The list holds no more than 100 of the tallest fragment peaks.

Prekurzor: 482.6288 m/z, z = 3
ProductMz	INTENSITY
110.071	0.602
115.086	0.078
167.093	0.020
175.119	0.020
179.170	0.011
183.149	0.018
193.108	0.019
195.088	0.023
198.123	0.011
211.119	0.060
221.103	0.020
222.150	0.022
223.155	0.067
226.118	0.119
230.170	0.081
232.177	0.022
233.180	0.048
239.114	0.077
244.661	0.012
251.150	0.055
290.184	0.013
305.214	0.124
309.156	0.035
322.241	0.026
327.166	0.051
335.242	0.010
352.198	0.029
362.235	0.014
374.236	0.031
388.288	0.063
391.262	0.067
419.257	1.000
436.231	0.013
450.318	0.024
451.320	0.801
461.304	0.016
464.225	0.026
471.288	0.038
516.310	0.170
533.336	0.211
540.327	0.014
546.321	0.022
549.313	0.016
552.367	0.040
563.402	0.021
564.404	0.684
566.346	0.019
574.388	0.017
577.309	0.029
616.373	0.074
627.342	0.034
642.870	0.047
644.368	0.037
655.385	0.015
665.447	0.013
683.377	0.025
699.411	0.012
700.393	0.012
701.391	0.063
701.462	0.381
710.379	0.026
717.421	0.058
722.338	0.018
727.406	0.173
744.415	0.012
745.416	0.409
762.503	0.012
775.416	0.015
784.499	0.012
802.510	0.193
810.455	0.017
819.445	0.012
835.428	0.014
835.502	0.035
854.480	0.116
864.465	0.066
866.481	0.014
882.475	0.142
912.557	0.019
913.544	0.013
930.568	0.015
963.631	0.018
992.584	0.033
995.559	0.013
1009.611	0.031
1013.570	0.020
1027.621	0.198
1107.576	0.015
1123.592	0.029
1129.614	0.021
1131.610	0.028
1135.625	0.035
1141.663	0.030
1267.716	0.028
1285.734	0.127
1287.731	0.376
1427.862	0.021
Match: [TMTpro]-NPQTHLK[TMTpro], 0.99
Modifications: a TMTpro tag on the N-terminus and a TMTpro tag on K7
Monoisotopic mass: 1444.8647 Da
Precursor error: -0.1 ppm
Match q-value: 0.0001
Peak labels:
110.071  H immonium
198.123  internal PQ-CO
211.119  internal TH-CO
221.103  internal TH-H2O
223.155  internal HL-CO
226.118  internal PQ
239.114  internal TH
251.150  internal HL
305.214  whole tag
309.156  internal PQT-H2O
327.166  internal PQT
352.198  internal THL
391.262  a1
419.257  b1
451.320  y1
464.225  internal PQTH
516.310  b2
564.404  y2
577.309  internal PQTHL
616.373  a3
627.342  b3-NH3
644.368  b3
701.462  y3
717.421  a4
727.406  b4-H2O
745.416  b4
784.499  y4-H2O
802.510  y4
854.480  a5
864.465  b5-H2O
882.475  b5
912.557  y5-H2O
913.544  y5-NH3
930.568  y5
995.559  b6
1009.611  y6-H2O
1027.621  y6

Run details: Biological source: Mus musculus. The proteins were cleaved with trypsin. Acquired on Orbitrap Fusion Lumos.